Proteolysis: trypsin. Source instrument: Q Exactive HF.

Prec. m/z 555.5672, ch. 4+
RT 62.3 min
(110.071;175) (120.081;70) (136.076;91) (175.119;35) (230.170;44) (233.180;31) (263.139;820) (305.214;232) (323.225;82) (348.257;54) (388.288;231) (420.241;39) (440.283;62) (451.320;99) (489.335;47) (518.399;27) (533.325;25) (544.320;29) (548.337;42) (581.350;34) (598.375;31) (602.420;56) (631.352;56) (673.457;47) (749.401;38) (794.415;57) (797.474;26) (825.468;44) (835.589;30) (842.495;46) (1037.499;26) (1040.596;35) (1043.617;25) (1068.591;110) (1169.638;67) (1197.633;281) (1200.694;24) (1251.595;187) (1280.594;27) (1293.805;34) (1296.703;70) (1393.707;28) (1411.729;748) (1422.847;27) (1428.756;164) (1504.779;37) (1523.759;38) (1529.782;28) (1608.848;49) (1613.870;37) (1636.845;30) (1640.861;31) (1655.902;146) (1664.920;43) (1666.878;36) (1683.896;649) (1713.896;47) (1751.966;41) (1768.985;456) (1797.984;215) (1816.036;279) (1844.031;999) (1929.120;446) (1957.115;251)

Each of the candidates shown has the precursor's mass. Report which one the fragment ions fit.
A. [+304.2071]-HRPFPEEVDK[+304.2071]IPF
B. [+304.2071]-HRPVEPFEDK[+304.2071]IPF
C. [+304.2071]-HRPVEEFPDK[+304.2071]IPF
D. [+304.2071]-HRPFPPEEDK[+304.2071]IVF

A

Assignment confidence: firm, 99%
Fragment matches:
1844.03: b10
263.14: y2
1411.73: b9
1929.12: a11
1197.63: b7
1816.04: a10
1957.12: b11
305.21: tag ion
110.07: Imm-H
1068.59: b6
1296.70: b8
120.08: Imm-F
1169.64: a7
842.50: b4
825.47: b4-NH3
548.34: DK[+304.2071] internal
1040.60: a6
581.35: b2-NH3
598.38: b2
1393.71: b9-H2O